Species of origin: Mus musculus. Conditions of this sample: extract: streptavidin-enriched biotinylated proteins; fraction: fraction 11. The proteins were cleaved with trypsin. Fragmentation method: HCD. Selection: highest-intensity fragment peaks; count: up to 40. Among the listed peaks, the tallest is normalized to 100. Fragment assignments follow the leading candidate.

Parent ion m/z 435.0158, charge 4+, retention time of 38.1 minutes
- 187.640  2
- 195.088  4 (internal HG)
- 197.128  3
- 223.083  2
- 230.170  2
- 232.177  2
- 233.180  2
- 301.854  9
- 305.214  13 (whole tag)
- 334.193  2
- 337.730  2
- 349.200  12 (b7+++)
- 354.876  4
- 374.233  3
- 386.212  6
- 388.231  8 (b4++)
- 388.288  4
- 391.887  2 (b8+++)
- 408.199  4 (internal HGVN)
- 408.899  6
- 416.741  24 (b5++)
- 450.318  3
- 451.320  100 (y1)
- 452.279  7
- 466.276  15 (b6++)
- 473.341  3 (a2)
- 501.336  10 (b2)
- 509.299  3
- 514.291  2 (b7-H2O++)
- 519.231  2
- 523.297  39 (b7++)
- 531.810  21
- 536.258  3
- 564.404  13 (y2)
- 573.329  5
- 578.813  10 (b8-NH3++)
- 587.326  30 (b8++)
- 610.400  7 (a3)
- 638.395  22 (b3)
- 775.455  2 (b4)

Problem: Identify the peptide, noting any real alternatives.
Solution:
- (+304.21)-PVHHGVNQLK(+304.21) (99%)

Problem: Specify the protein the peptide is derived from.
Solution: Large ribosomal subunit protein eL15 (Rpl15, Q9CZM2), residues 84 to 93.

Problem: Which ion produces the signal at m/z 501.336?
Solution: m/z 501.336 corresponds to b2, i.e. the first 2 residues (PV), charge 1+.

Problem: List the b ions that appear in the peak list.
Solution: b2, b3, b4, b5, b6, b7 and b8.

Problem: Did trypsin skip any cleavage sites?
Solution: None.